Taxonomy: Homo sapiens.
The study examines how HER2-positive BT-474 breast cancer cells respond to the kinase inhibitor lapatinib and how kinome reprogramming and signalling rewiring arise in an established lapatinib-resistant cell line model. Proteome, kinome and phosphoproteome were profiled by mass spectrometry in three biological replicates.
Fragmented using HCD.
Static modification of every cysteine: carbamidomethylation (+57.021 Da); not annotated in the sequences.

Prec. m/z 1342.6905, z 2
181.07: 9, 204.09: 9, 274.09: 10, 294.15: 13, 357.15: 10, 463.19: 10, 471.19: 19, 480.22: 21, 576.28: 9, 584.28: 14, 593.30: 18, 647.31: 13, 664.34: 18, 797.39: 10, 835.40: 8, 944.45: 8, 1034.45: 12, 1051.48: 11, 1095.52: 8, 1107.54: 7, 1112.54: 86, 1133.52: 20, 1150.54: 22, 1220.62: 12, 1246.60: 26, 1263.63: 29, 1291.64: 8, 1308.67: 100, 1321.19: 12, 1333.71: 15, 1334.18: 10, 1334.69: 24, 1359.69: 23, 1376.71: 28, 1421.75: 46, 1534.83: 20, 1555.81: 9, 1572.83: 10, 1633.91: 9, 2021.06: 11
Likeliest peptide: [Carbamyl]-HIADLAGNSEVILPVPAFNVINGGSH [0.99]
PTMs: carbamylation on the N-terminus; Formula: C119H186N34O37; Intensity explained: 87%; Bond coverage: 16 of 25; Observed mass: 2683.366 Da; Order not fixed by the main ion series: A3-D4, G7-N8, S9-E10, P14-V15, P16-A17, N19-V20, G23-H26
What each peak is: 181.07 b1, 294.15 b2, 357.15 y4, 471.19 y5, 480.22 b4, 584.28 y6, 593.30 b5, 664.34 b6, 797.39 y8, 835.40 b8, 944.45 y9, 1034.45 b10-NH3, 1051.48 b10, 1095.52 y11-NH3, 1112.54 y11, 1133.52 b11-NH3, 1150.54 b11, 1246.60 b12-NH3, 1263.63 b12, 1291.64 y13-NH3, 1308.67 y13, 1334.18 parent-NH3++, 1334.69 parent-NH3++ M+1, 1359.69 b13-NH3, 1376.71 b13, 1421.75 y14, 1534.83 y15, 1555.81 b15-NH3, 1572.83 b15, 1633.91 y16, 2021.06 y20